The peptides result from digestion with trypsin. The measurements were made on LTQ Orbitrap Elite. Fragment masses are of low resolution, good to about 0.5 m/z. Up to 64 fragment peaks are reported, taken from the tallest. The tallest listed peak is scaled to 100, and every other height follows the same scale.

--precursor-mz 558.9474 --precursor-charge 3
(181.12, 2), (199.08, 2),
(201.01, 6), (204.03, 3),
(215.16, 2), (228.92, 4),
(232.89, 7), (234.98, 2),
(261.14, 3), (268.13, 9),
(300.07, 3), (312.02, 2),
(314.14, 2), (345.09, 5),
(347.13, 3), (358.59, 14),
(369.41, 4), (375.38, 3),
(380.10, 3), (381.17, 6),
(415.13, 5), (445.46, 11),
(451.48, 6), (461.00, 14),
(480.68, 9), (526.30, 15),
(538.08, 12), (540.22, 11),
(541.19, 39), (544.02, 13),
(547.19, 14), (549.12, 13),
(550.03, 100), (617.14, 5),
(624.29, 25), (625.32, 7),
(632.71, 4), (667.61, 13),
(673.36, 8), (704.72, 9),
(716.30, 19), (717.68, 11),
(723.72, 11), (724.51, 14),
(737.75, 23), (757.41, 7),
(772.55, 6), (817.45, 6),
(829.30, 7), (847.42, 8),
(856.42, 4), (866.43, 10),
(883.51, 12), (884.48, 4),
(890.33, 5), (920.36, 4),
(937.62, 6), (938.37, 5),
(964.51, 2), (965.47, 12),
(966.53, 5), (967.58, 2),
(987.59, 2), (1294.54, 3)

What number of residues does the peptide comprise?
15 residues long.

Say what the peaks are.
181.12 = y1, 201.01 = b2, 268.13 = y2, 369.41 = y6++, 381.17 = y3, 461.00 = b9-H2O++, 526.30 = b10++, 617.14 = b6, 624.29 = y5, 625.32 = y5 13C, 673.36 = y12++, 704.72 = b13++, 737.75 = y13++, 883.51 = y7-NH3, 884.48 = y7-NH3 13C, 920.36 = b9-H2O, 987.59 = y8, 1294.54 = b12

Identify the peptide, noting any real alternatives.
1) TVESEAASYLDQISR(+6.02) (confidence 99%)